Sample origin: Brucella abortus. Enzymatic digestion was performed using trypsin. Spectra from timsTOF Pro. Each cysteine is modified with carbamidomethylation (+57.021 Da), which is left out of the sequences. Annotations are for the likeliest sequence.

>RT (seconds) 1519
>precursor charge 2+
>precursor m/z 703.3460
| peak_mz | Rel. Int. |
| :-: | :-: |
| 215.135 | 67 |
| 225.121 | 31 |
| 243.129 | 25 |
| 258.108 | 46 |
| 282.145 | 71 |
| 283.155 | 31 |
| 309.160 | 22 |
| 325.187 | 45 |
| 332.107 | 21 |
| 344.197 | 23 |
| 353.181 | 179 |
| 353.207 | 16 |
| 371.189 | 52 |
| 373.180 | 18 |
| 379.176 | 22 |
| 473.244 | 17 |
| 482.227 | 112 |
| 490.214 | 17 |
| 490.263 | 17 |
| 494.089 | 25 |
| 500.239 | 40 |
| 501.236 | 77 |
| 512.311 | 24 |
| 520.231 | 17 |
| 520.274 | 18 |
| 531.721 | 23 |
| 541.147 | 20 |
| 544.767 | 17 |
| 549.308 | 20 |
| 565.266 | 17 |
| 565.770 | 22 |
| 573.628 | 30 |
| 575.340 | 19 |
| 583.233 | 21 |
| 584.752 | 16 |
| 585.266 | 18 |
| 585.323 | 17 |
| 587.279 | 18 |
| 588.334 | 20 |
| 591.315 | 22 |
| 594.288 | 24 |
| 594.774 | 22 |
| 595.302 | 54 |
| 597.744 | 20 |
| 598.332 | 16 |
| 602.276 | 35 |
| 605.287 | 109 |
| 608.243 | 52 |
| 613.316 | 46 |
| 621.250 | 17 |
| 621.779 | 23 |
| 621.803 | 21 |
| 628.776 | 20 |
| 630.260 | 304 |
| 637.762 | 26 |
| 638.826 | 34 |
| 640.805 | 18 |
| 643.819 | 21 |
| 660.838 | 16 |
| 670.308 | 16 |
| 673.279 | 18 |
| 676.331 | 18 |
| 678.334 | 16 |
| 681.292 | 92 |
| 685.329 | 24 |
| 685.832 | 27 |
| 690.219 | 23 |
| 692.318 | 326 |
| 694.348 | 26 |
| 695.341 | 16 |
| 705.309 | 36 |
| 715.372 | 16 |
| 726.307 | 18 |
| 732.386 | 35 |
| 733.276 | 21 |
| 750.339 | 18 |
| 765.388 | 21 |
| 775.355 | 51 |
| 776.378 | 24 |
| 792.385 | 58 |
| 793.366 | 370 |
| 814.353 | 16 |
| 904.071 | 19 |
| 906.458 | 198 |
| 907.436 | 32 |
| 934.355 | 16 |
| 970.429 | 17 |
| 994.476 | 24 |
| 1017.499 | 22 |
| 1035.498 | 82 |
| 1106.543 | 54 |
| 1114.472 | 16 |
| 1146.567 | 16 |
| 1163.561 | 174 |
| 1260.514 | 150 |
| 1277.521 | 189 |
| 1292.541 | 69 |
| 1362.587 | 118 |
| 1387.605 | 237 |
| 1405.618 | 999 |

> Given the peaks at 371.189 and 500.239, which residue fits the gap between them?
Observed 129.050, residue mass 129.043, matched to glutamate (E).

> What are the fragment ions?
a2+	215.135
b2-H2O+	225.121
internal GAE	258.108
b3-H2O+	282.145
internal N[Deamidated]DT	332.107
b4-H2O+	353.181
b4+	371.189
y4-NH3+	473.244
b5-H2O+	482.227
y4+	490.263
b5+	500.239
y10-H2O++	544.767
a6+	585.323
y5-H2O+	587.279
b6-H2O+	595.302
y5+	605.287
b6+	613.316
y12++	638.826
y6+	692.318
precursor-H2O++	694.348
y7-H2O+	775.355
y7+	793.366
y8+	906.458
y9-H2O+	1017.499
y9+	1035.498
y10+	1106.543
b11-H2O+	1114.472
y11+	1163.561

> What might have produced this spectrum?
EIGAELTSN[Deamidated]DTVR (98%)

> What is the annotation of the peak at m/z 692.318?
At m/z 692.318 the ion is y6+, which denotes the last 6 residues (SNDTVR), charge 1+.

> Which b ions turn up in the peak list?
b4, b5 and b6.

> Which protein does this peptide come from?
GabD, succinate-semialdehyde dehydrogenase (gabD, Q57BN6), residues 216 to 228.

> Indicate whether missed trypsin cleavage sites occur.
It has none.